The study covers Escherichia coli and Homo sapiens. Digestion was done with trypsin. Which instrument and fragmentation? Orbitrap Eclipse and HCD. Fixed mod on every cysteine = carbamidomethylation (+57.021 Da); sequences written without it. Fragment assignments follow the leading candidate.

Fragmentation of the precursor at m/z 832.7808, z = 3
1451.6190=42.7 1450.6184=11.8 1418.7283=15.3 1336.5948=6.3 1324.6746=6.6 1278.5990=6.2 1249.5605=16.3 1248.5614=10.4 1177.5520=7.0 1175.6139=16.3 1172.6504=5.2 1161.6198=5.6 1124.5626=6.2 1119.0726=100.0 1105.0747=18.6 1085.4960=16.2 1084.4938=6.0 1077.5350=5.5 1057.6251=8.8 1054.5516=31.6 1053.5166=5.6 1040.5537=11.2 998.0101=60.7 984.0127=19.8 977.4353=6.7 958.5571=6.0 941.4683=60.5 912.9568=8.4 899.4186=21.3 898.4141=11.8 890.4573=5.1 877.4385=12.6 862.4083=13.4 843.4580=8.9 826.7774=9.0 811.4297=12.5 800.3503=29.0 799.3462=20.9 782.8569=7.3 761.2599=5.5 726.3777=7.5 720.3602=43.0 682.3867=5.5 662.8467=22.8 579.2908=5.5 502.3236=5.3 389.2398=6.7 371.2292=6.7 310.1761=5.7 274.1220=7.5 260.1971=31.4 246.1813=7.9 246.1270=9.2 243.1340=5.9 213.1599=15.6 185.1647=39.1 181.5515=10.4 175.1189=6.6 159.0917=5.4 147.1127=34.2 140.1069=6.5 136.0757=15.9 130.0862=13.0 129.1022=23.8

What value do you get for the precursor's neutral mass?
2495.321 Da, found by subtracting 1.00728 from the m/z and multiplying the difference by 3.

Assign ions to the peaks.
147.1127 (y1 +K); 260.1971 (y2 +I); 389.2398 (y3 +E); 502.3236 (y4 +L); 958.5571 (y10); 1057.6251 (y11 +V); 1172.6504 (y12 +D); 843.4580 (y16(2+)); 213.1599 (b2 +IV); 682.3867 (b6); 811.4297 (b7 +E); 1324.6746 (b11); 662.8467 (b11(2+)); 720.3602 (b12(2+) +D); 877.4385 (b16(2+)); 912.9568 (b17(2+) +A); 941.4683 (b18(2+) +G); 998.0101 (b19(2+) +L); 1054.5516 (b20(2+) +L); 1119.0726 (b21(2+) +E); 1175.6139 (b22(2+) +I); 129.1022 (y1-H2O); 130.0862 (y1-NH3); 371.2292 (y3-H2O); 185.1647 (a2); 826.7774 (precursor-H2O(3+)); 243.1340 (internal EL)

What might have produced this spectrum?
IVSRPEELREDDVGTGAGLLEIK
Match confidence: very strong